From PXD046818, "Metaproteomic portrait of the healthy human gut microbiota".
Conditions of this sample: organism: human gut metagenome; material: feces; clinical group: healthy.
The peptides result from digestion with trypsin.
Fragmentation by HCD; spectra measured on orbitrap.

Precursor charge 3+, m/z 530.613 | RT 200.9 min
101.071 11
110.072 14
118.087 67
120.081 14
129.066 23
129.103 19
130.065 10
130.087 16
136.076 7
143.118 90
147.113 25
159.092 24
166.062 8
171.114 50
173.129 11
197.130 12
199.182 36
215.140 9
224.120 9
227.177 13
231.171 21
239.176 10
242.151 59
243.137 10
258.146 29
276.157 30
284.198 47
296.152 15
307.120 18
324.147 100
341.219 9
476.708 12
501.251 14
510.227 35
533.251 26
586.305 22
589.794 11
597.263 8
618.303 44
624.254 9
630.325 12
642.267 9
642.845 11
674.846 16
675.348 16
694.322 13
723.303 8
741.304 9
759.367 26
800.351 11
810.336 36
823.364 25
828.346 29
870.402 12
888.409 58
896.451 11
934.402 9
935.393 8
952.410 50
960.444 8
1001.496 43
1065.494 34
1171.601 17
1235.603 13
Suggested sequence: AGLLGLLEEM(ox)RDEK - 0.50 / AGLLGILEEM(ox)RDEK - 0.50
The I/L forms fit the peaks equally well.
Fragment matches, taking the likeliest candidate: 101.071 -> a2, 129.066 -> b2, 129.103 -> y1-H2O, 130.087 -> y1-NH3, 147.113 -> y1, 242.151 -> b3, 258.146 -> y2-H2O, 276.157 -> y2, 284.198 -> internal-GLL, 341.219 -> internal-GLLG, 476.708 -> y7 2+, 501.251 -> y8-CH4SO 2+, 533.251 -> y8 2+, 586.305 -> y10-CH4SO 2+, 589.794 -> y9 2+, 618.303 -> y10 2+, 630.325 -> y5-CH4SO, 642.845 -> y11-CH4SO 2+, 674.846 -> y11 2+, 675.348 -> y11 2+ iso1, 694.322 -> y5, 759.367 -> y6-CH4SO, 823.364 -> y6, 888.409 -> y7-CH4SO, 934.402 -> y7-H2O, 952.410 -> y7, 1001.496 -> y8-CH4SO, 1065.494 -> y8, 1171.601 -> y10-CH4SO, 1235.603 -> y10